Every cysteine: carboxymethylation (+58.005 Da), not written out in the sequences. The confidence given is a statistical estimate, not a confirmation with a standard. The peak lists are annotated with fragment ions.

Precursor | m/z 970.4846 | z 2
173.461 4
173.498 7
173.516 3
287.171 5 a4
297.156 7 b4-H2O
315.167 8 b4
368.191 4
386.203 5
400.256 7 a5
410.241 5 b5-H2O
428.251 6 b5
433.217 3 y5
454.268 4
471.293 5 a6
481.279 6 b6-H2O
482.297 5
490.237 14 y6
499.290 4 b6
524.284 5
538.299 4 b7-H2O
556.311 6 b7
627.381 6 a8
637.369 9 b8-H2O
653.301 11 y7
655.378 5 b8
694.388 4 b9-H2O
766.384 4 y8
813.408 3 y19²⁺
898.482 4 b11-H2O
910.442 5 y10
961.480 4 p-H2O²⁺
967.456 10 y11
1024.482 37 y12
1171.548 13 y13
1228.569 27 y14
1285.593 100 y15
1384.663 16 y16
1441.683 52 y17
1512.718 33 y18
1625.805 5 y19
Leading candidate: GGSLLAGVGGFGGGSLYGGGGSR (confident, 99%)
Mods: none | Chemical formula: C83H130N26O28 | Monoisotopic mass: 1938.9548 Da | Matched intensity: 92% | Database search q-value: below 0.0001 | From protein: Keratin 15 (KRT15, A0A8D1U7B0) | Species: Sus scrofa | Order not fixed by the main ion series: G1-L4, G14-S15, G19-R23

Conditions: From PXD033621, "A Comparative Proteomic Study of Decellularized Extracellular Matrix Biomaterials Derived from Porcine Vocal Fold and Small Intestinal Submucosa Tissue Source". Sample: Sus scrofa. Experimental condition: material: vocal fold; treatment: native (not decellularized). Digestion: trypsin. The peptides were measured on Orbitrap Fusion.